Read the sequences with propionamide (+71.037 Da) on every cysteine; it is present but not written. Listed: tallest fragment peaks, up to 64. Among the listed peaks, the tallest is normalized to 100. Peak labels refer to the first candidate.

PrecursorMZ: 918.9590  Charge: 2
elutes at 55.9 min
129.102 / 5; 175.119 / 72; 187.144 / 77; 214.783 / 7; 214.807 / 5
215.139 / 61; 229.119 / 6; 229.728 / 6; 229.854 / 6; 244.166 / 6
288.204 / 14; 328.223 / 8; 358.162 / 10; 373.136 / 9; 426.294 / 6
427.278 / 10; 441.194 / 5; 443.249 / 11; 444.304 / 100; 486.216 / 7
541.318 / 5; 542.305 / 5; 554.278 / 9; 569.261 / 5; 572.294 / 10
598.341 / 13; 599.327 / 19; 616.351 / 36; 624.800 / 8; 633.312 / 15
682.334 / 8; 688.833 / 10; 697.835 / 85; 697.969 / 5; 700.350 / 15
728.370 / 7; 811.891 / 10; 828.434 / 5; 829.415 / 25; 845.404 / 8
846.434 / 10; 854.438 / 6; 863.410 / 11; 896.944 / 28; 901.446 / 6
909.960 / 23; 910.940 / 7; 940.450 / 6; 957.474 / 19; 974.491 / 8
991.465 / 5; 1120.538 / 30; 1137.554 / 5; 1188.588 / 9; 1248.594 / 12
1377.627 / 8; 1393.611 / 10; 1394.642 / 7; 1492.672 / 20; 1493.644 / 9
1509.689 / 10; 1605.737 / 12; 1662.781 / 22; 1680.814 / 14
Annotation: 444.304 -> y3, 697.835 -> y11++, 187.144 -> a2, 175.119 -> y1, 215.139 -> b2, 616.351 -> y5, 1120.538 -> y9-NH3, 829.415 -> y7-NH3, 909.960 -> prec-H2O++, 1662.781 -> b14, 1492.672 -> y12-NH3, 957.474 -> y8-NH3, 599.327 -> y5-NH3, 633.312 -> y10++, 700.350 -> b6, 598.341 -> y5-H2O, 1248.594 -> y10-NH3, 1605.737 -> y13-NH3, 443.249 -> b4, 863.410 -> b7, 427.278 -> y3-NH3, 846.434 -> y7, 572.294 -> b5, 688.833 -> y11-H2O++, 1509.689 -> y12, 358.162 -> int(IDE), 811.891 -> y13++, 1393.611 -> b12, 554.278 -> b5-H2O, 373.136 -> int(DEQ), 1377.627 -> y11-NH3, 974.491 -> y8, 624.800 -> y10-NH3++, 328.223 -> b3, 845.404 -> b7-H2O, 682.334 -> b6-H2O, 728.370 -> y6-NH3, 486.216 -> int(IDEQ), 229.119 -> int(ID), 426.294 -> y3-H2O, 991.465 -> b8, 541.318 -> y4-H2O, 542.305 -> y4-NH3, 1137.554 -> y9, 828.434 -> y7-H2O
Best match: TIIDEQYQTEGDLRR
P(correct): 0.99
Also possible: none close
Modified residues: none | Precursor mass error: +1.1 ppm | Cleavages seen: 10 of 14 | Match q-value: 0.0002 | Measured neutral mass: 1835.903 Da | Stretches of unproven order: T1-I2, T9-E10, G11-D12, L13-R14

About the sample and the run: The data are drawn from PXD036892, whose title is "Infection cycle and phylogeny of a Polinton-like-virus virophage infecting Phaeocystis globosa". Sample conditions: method: Q Exactive HF. The digest was prepared with trypsin. Fragmentation was done with HCD.